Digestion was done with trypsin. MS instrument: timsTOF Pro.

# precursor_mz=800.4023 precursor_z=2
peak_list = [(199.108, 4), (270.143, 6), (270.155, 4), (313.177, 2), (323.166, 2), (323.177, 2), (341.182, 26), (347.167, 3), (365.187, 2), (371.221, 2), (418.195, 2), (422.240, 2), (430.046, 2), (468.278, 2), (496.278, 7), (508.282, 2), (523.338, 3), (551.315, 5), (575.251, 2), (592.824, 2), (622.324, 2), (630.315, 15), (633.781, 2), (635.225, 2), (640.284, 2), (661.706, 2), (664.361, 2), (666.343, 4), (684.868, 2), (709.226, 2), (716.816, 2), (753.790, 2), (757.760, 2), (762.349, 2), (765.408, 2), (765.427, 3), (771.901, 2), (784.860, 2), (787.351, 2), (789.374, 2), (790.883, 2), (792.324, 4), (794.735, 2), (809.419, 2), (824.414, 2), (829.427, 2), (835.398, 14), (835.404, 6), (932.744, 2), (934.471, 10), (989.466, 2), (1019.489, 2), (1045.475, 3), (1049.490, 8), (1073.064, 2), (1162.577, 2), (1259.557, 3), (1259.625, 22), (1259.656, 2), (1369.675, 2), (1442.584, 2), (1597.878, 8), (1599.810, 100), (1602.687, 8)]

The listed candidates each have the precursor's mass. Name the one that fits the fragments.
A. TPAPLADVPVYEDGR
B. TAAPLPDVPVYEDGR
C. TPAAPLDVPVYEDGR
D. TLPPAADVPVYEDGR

Result: C, TPAAPLDVPVYEDGR. b and y ions matched to peaks: 10 for A, 11 for B, 14 for C and 8 for D.

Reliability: 99%
Annotated peaks: 199.108 b_2; 270.143 b_3; 323.166 b_4-H2O; 341.182 b_4; 347.167 y_3; 418.195 y_7^2+; 551.315 b_6; 630.315 y_11^2+; 666.343 b_7; 765.408 b_8; 835.398 y_7; 934.471 y_8; 1049.490 y_9; 1162.577 y_10; 1259.625 y_11